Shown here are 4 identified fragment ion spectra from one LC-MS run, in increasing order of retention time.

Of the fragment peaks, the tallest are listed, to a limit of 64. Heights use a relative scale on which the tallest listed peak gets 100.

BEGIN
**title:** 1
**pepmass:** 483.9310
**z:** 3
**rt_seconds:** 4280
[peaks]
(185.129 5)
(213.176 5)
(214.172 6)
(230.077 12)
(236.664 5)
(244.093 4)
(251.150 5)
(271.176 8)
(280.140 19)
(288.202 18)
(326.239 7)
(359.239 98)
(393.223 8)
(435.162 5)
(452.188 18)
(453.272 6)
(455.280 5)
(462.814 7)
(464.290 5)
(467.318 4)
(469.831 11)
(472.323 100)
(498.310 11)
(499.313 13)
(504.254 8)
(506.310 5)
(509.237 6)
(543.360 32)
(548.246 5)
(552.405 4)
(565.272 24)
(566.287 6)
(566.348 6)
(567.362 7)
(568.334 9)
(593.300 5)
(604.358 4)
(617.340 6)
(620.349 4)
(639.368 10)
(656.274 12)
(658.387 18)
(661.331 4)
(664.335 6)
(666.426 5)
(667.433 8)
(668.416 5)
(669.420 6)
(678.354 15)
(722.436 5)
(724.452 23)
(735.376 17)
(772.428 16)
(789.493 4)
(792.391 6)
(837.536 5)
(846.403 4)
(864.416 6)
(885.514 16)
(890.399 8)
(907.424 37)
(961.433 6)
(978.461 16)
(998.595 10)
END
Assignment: [+43.0058]-EAAHLLNDALAIR
Certainty: high
Modifications: carbamylation on the N-terminus
Intensity explained: 67%
From protein: Kinesin light chain 2 (KLC2, Q9H0B6)
Taxon: Homo sapiens
Order not fixed by the main ion series: I12-R13
Matched peaks:
  288.202 y2
  359.239 y3
  472.323 y4
  236.664 y4²⁺
  543.360 y5
  658.387 y6
  772.428 y7
  885.514 y8
  998.595 y9
  568.334 y10²⁺
  639.368 y12²⁺
  244.093 b2
  452.188 b4
  565.272 b5
  678.354 b6
  792.391 b7
  907.424 b8
  978.461 b9
  271.176 y2-NH3
  890.399 b8-NH3
  961.433 b9-NH3
  185.129 internal-AL
  230.077 internal-ND
  251.150 internal-HL
  280.140 internal-AAH
  393.223 internal-AAHL

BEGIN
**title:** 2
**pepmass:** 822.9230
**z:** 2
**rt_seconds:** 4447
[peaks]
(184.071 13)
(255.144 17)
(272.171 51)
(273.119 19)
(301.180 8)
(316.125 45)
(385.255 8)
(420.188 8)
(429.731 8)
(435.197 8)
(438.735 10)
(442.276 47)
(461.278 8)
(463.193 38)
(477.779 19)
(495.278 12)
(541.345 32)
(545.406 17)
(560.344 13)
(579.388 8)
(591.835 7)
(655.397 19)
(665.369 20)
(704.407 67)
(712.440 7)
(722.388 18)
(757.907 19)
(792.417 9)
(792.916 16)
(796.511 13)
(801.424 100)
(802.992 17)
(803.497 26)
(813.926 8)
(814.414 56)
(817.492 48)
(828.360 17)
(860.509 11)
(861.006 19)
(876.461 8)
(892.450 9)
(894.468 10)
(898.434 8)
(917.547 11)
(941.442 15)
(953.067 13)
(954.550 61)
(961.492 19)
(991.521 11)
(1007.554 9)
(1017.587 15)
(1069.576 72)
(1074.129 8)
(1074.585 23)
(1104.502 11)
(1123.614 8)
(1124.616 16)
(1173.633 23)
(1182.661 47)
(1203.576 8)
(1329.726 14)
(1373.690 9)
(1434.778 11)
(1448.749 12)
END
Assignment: [+43.0058]-SANFLDHLYVGIPR
Certainty: high
Modifications: carbamylation on the N-terminus
Intensity explained: 58%
From protein: T-cell immunomodulatory protein (ITFG1, Q8TB96)
Taxon: Homo sapiens
Order not fixed by the main ion series: P13-R14
Matched peaks:
  272.171 y2
  385.255 y3
  442.276 y4
  541.345 y5
  704.407 y6
  817.492 y7
  954.550 y8
  477.779 y8²⁺
  1069.576 y9
  1182.661 y10
  591.835 y10²⁺
  1329.726 y11
  665.369 y11²⁺
  722.388 y12²⁺
  757.907 y13²⁺
  316.125 b3
  463.193 b4
  828.360 b7
  941.442 b8
  1104.502 b9
  1203.576 b10
  1373.690 b12
  255.144 y2-NH3
  184.071 b2-H2O
  435.197 a4
  813.926 prec-H2O²⁺
  814.414 prec-NH3²⁺

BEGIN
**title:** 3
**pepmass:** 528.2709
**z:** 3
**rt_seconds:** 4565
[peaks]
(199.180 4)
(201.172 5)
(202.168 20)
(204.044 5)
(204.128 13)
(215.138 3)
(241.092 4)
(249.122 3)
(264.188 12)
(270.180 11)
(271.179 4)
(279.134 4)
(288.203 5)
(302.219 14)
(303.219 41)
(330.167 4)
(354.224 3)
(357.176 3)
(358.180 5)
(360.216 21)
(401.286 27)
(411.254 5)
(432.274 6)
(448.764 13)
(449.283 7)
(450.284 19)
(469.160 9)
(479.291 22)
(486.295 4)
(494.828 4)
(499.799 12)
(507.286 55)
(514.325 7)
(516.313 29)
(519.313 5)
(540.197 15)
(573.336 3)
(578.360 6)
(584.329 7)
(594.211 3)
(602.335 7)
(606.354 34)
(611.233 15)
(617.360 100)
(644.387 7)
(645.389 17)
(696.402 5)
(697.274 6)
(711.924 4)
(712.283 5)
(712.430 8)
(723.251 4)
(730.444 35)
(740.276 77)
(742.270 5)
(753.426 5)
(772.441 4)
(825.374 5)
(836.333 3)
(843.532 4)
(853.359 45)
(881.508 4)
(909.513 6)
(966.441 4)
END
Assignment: [+43.0058]-C[+57.0215]QHAAEIITDLLR
Certainty: high
Modifications: carbamylation on the N-terminus and carbamidomethylation on C1
Intensity explained: 47%
From protein: Far upstream element-binding protein 1 (FUBP1, Q96AE4)
Taxon: Homo sapiens
Order not fixed by the main ion series: Q2-H3, L12-R13
Matched peaks:
  288.203 y2
  401.286 y3
  516.313 y4
  617.360 y5
  730.444 y6
  843.532 y7
  204.044 b1
  469.160 b3
  540.197 b4
  611.233 b5
  740.276 b6
  853.359 b7
  966.441 b8
  271.179 y2-NH3
  712.430 y6-H2O
  594.211 b5-NH3
  723.251 b6-NH3
  836.333 b7-NH3
  712.283 a6
  215.138 internal-IT
  330.167 internal-ITD

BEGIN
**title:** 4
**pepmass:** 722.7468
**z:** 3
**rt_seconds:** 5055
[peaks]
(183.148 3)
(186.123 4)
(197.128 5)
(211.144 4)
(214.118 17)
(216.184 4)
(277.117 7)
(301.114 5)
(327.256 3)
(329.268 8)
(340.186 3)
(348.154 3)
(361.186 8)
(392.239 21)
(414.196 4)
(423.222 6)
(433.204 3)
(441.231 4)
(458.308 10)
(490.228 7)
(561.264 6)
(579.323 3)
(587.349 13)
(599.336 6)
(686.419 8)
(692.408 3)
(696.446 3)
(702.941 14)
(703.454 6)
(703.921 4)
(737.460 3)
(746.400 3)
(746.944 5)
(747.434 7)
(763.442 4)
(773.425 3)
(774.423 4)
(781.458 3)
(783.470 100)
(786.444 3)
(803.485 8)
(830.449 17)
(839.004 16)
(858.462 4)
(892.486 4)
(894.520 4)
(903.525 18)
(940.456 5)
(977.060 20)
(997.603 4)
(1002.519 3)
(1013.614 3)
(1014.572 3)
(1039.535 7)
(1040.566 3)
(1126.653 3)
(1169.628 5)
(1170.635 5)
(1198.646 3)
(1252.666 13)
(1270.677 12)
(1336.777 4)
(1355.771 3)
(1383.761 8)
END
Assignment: [+43.0058]-GIFEALRPLETLPVEGLIR
Certainty: high
Modifications: carbamylation on the N-terminus
Intensity explained: 73%
From protein: Cytoplasmic dynein 1 heavy chain 1 (DYNC1H1, Q14204)
Taxon: Homo sapiens
Order not fixed by the main ion series: G1-I2, P8-L9, G16-R19
Matched peaks:
  458.308 y4
  587.349 y5
  686.419 y6
  783.470 y7
  392.239 y7²⁺
  997.603 y9
  1126.653 y10
  1336.777 y12
  746.944 y13²⁺
  803.485 y14²⁺
  839.004 y15²⁺
  903.525 y16²⁺
  977.060 y17²⁺
  214.118 b2
  361.186 b3
  490.228 b4
  561.264 b5
  830.449 b7
  1169.628 b10
  1270.677 b11
  1383.761 b12
  894.520 y16-H2O²⁺
  1252.666 b11-H2O
  186.123 a2
  1355.771 a12
  183.148 internal-PL-CO
  197.128 internal-PV
  211.144 internal-PL
  277.117 internal-FE
  340.186 internal-PLE
  348.154 internal-FEA
  441.231 internal-PLET
  1170.635 b10+i

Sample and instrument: Organism of origin: Homo sapiens. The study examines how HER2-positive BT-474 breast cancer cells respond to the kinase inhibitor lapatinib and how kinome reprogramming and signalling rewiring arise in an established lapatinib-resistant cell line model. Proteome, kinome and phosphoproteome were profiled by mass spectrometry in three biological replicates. The sample: strain: BT-474; material: cultured breast cancer cells; extract: full proteome, hydrophilic strong anion exchange fractionation; fraction: 9. Cleavage enzyme: trypsin. The fragments were produced by HCD.